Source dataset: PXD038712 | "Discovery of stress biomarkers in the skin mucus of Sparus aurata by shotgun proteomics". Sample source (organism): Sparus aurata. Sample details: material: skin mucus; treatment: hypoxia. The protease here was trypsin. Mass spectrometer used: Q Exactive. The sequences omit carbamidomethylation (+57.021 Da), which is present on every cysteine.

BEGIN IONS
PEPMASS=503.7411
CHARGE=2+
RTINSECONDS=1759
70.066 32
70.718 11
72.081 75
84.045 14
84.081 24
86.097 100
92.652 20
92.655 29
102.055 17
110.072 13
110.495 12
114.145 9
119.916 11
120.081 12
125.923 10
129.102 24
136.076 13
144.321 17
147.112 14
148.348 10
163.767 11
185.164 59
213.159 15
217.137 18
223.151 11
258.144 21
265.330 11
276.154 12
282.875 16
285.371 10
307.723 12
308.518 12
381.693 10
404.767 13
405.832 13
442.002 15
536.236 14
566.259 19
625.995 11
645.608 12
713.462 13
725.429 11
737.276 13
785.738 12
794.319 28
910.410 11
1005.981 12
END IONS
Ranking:
#1 VLEEMEEK [95%]
Monoisotopic mass: 1005.4689 Da
Bond coverage: 4 of 7
Species: Sparus aurata
Neutral mass: 1005.468 Da
Matched peaks: 72.081 imm. V, 84.045 imm. E-H2O, 84.081 imm. K-NH3, 86.097 imm. L/I, 102.055 imm. E, 129.102 y1-H2O, 147.112 y1, 185.164 a2, 213.159 b2, 258.144 y2-H2O, 276.154 y2, 536.236 y4, 794.319 y6